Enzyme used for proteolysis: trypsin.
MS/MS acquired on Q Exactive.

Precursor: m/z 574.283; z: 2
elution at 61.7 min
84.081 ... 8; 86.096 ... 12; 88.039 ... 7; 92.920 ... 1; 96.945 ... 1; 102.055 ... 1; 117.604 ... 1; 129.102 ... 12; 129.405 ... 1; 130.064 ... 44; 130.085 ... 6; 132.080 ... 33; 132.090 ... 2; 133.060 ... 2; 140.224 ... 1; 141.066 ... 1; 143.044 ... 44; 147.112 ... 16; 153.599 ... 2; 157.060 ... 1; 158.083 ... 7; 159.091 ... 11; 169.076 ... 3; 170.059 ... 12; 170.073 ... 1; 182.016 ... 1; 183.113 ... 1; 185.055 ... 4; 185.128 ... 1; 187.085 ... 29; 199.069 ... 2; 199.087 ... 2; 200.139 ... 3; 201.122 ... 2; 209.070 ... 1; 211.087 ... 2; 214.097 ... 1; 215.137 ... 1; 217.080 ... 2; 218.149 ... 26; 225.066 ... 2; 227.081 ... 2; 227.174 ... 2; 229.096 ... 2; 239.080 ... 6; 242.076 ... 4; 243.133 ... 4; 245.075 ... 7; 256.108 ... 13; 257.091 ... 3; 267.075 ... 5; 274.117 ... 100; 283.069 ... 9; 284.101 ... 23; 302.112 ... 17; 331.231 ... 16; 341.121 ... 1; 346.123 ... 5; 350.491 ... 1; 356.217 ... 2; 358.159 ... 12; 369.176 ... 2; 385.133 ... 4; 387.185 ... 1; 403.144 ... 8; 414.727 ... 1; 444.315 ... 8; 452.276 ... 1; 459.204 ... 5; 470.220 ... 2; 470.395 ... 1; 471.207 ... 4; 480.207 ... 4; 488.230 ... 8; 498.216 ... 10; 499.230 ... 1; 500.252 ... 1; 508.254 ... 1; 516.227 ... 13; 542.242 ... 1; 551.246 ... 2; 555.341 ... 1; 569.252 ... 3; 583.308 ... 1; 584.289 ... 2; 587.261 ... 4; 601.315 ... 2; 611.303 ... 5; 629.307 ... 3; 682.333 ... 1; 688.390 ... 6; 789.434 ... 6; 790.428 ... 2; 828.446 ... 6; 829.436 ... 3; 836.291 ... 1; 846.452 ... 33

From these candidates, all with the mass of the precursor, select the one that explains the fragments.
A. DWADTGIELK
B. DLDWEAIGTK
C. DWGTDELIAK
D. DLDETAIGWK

Answer: C

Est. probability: 99%
What each peak is: 147.112 y1, 218.149 y2, 331.231 y3, 444.315 y4, 688.390 y6, 789.434 y7, 846.452 y8, 302.112 b2, 129.102 y1-H2O, 130.085 y1-NH3, 200.139 y2-H2O, 201.122 y2-NH3, 555.341 y5-H2O, 828.446 y8-H2O, 414.727 y8-H2O++, 508.254 y9-NH3++, 284.101 b2-H2O, 341.121 b3-H2O, 88.039 a1, 274.117 a2, 185.128 int(IA), 199.069 int(TD-H2O), 215.137 int(EL-CO), 217.080 int(TD), 227.174 int(LI), 243.133 int(EL), 245.075 int(DE), 346.123 int(TDE), 356.217 int(ELI), 358.159 int(DEL), 403.144 int(GTDE), 459.204 int(TDEL), 84.081 imm K-NH3, 86.096 imm L/I, 102.055 imm E, 159.091 imm W